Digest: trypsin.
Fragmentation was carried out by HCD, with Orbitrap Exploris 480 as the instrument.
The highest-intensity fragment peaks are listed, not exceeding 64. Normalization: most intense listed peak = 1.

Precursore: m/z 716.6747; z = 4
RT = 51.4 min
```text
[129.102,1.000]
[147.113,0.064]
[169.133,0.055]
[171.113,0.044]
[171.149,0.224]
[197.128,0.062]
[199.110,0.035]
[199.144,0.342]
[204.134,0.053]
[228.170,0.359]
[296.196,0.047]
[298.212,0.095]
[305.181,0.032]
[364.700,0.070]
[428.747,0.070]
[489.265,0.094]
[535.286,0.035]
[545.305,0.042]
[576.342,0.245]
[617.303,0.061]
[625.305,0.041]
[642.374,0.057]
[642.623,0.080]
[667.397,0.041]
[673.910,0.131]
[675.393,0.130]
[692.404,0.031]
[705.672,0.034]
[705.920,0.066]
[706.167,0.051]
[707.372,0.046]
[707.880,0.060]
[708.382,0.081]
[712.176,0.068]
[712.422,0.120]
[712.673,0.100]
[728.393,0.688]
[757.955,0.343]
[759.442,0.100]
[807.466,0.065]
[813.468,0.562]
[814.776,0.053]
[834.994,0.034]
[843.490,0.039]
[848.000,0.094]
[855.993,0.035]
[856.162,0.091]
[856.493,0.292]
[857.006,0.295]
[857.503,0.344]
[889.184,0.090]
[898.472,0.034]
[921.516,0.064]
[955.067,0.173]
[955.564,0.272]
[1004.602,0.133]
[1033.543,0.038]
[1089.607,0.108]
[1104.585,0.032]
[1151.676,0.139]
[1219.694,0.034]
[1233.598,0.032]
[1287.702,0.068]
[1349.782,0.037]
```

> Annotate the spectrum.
{"147.113": "y1+", "204.134": "y2+", "305.181": "y3+", "489.265": "y5+", "728.393": "y8+", "364.700": "y8++", "856.493": "y9+", "428.747": "y9++", "955.564": "y10+", "1151.676": "y12+", "576.342": "y12++", "1349.782": "y14+", "675.393": "y14++", "759.442": "y16++", "843.490": "y18++", "1219.694": "y25++", "813.468": "y25+++", "856.162": "y26+++", "642.374": "y26++++", "889.184": "y27+++", "199.144": "b2+", "298.212": "b3+", "673.910": "b13++", "757.955": "b15++", "857.006": "b17++", "955.067": "b19++", "1004.602": "b20++", "129.102": "y1-H2O+", "848.000": "b17-H2O++", "171.149": "a2+", "712.176": "parent-H2O++++", "712.422": "parent-NH3++++", "169.133": "internal PV-CO", "171.113": "internal PT-CO", "197.128": "internal PV", "199.110": "internal PT", "228.170": "internal VK", "296.196": "internal PVV", "535.286": "internal PAPAPT", "642.623": "y26++++ isotope", "712.673": "parent-NH3++++ isotope", "857.503": "b17++ isotope"}

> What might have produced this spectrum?
VVVKPVTRPTTPAPAPTPVVKPAAPSTGK (prob. 99%)